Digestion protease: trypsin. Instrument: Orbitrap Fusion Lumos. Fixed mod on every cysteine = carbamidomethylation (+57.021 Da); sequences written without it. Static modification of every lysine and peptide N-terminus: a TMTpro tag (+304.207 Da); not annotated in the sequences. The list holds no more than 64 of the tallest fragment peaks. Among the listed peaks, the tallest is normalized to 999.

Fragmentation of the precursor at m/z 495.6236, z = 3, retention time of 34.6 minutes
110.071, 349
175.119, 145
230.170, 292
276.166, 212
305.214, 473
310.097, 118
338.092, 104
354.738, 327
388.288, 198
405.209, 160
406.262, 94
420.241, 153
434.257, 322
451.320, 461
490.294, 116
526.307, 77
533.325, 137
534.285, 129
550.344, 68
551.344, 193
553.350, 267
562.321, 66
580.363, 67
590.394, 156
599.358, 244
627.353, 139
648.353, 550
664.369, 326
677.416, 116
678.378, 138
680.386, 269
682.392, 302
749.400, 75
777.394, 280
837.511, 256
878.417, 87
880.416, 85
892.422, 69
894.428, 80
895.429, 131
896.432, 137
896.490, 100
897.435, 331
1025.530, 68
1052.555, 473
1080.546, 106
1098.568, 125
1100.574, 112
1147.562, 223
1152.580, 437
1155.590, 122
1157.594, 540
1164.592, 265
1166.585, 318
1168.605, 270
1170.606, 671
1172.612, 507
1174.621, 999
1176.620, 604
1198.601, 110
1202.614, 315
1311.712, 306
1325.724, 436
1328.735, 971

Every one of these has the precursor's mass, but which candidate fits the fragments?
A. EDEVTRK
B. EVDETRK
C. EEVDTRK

Candidate B, EVDETRK.

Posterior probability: 99%
Fragment annotation: 451.320 y1, 354.738 y3 2+, 837.511 y4, 526.307 y6 2+, 434.257 b1, 533.325 b2, 648.353 b3, 777.394 b4, 590.394 y2-NH3, 406.262 a1, 749.400 a4, 305.214 cleaved tag